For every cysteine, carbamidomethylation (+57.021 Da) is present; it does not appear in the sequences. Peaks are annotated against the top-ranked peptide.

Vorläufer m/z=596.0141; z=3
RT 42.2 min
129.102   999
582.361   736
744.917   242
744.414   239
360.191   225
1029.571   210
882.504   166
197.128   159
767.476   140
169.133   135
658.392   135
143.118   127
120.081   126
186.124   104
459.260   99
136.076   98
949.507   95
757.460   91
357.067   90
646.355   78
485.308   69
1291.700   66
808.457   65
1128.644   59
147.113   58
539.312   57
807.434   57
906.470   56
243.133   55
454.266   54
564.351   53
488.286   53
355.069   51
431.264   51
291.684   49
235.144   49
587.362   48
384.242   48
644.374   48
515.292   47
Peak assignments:
mz,ion
147.113,y(1)
485.308,y(4)
582.361,y(5)
291.684,y(5)^2
767.476,y(7)
384.242,y(7)^2
882.504,y(8)
1029.571,y(9)
515.292,y(9)^2
1128.644,y(10)
1291.700,y(11)
646.355,y(11)^2
744.414,y(13)^2
808.457,y(14)^2
539.312,y(14)^3
658.392,b(6)
757.460,b(7)
129.102,y(1)-H2O
143.118,a(2)
169.133,int. PV-CO
186.124,int. GK
197.128,int. PV
360.191,int. PVY
459.260,int. PVYV
488.286,int. KPVY
120.081,F immonium
136.076,Y immonium
744.917,y(13)^2 13C
Match: GIKPVYVFDGKPPQLK [0.99]
Elemental formula: C86H136N20O21 | Calculated monoisotopic mass: 1785.0189 Da | Precursor mass error: +0.9 ppm | Organism: Homo sapiens | Order not fixed by the main ion series: G1-I2, P4-V5, G10-K11, P13-L15

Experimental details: Biological source: Homo sapiens. Precursors were fragmented using HCD.